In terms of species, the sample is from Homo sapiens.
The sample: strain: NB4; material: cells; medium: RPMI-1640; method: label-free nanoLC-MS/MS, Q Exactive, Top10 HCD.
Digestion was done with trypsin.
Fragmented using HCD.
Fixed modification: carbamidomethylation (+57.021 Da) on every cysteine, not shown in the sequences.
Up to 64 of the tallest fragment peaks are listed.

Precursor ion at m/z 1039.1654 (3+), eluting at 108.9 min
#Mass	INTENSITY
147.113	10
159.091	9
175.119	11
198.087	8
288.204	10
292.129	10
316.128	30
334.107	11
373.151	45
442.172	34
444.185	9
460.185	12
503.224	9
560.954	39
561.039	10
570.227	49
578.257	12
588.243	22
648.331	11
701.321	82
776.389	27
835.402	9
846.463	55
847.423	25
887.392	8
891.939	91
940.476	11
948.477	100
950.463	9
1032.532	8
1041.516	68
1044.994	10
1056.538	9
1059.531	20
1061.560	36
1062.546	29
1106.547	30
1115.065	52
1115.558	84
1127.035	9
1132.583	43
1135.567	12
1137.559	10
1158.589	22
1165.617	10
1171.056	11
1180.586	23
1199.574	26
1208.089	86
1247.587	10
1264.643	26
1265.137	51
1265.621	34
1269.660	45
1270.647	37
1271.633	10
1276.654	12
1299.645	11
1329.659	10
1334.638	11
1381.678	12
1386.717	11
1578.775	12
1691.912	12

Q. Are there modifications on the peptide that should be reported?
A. Yes, namely cyclisation to pyroglutamate on the N-terminus.

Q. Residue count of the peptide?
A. Residues: 29.

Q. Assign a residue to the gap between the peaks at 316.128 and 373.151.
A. The spacing comes out at 57.023. That corresponds to glycine (G), residue mass 57.021.

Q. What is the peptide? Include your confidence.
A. (pyro)-QGFGSQLGEFWLGNDNIHALTAQGSSELR
Confidence: 99%
Lower-ranked matches: none close

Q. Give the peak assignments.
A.
imm W: 159.091
y1: 175.119
y2: 288.204
internal FGS: 292.129
b3: 316.128
b4: 373.151
b5-H2O: 442.172
b5: 460.185
b6-H2O: 570.227
b6: 588.243
y6: 648.331
b7: 701.321
y7: 776.389
y8: 847.423
b9: 887.392
y17 2+: 891.939
y9: 948.477
y19 2+: 1041.516
y10: 1061.560
y20-NH3 2+: 1106.547
y20 2+: 1115.065
y11-NH3: 1115.558
y11: 1132.583
y21-NH3 2+: 1171.056
y22-NH3 2+: 1199.574
y22 2+: 1208.089
y23 2+: 1264.643
y23 2+ isotope: 1265.137
y12: 1269.660

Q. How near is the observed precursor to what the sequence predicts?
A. -1.7 ppm, based on a calculated m/z of 1039.1671.

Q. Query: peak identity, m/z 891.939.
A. At m/z 891.939 the ion is y17 2+, which denotes the last 17 residues (GNDNIHALTAQGSSELR), charge 2+.

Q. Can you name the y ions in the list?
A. y1, y2, y6, y7, y8, y9, y10, y11, y12, y17, y19, y20, y22 and y23.

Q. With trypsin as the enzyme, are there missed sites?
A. Zero missed sites.